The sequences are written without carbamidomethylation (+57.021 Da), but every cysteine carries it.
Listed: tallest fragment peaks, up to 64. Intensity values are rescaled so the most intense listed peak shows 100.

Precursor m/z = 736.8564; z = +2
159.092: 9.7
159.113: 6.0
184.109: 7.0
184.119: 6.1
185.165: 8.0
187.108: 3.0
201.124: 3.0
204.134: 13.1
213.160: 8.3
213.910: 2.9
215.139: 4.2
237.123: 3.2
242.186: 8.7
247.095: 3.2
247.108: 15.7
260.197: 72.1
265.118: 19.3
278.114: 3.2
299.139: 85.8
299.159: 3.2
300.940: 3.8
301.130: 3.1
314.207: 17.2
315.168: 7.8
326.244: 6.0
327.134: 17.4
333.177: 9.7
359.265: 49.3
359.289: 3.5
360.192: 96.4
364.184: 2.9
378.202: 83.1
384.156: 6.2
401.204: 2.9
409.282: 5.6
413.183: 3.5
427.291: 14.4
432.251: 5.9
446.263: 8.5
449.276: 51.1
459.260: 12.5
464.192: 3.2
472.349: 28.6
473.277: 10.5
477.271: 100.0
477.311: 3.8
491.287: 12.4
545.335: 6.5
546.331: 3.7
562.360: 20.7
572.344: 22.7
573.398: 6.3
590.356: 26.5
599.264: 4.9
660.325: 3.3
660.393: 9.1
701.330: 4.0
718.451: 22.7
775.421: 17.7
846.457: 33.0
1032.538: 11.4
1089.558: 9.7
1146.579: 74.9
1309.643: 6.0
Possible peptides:
* YYGGWADK(+86.04)IEGK [high]
Mods: hydroxyisobutyrylation on K8
Calculated mass: 1471.6983 Da
Explained intensity: 29%
Bonds covered: 10 of 11
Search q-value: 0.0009
Order taken from the database: G11-K12
Annotation:
159.092,imm W
187.108,y2-NH3
204.134,y2
278.114,int. YGG
299.139,a2
301.130,int. GGW
315.168,y3-H2O
327.134,b2
333.177,y3
384.156,b3
401.204,int. ADK(+86.04)
446.263,y4
464.192,int. YGGW
660.393,y5
775.421,y6
846.457,y7
1032.538,y8
1089.558,y9
1146.579,y10
1309.643,y11

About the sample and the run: Conditions of this sample: organism: Botrytis cinerea; strain: B05.10; material: mycelium; genotype: wild type; medium: YEPD; extract: anti-lactyllysine enriched tryptic peptides. Cleavage enzyme: trypsin. The measurements used Q Exactive HF as the mass spectrometer and HCD for fragmentation.